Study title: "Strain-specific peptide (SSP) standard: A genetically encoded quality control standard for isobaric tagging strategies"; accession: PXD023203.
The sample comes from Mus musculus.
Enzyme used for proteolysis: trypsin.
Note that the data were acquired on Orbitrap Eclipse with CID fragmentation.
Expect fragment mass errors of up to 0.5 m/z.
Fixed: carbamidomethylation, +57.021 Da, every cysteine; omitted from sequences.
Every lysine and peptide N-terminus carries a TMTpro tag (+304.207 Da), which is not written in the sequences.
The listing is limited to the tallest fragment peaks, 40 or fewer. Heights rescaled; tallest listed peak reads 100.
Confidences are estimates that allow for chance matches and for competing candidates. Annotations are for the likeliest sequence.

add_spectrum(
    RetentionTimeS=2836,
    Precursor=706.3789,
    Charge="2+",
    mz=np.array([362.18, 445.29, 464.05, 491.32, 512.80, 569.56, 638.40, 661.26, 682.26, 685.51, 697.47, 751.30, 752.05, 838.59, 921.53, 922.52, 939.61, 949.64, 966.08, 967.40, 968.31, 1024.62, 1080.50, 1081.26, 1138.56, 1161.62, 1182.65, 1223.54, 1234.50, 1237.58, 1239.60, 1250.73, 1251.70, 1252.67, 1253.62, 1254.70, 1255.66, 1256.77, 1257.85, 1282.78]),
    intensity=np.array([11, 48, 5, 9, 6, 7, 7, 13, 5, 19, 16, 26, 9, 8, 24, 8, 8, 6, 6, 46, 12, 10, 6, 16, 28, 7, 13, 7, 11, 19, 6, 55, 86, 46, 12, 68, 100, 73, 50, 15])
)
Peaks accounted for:
362.18 b1
445.29 y5
491.32 b2
638.40 b3
661.26 y7
697.47 p-H2O^2+
751.30 b4
838.59 b5
921.53 y9
922.52 y9 iso1
939.61 a6
949.64 b6-H2O
967.40 b6
968.31 b6 iso1
1024.62 b7
1081.26 b8
1138.56 b9
1237.58 b10
Matches:
- GEFLSEGGGVR (99%)
Calculated monoisotopic mass: 1410.7428 Da
Precursor error: +0.3 ppm
Bond coverage: 10 of 10
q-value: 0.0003
Order not fixed by the main ion series: none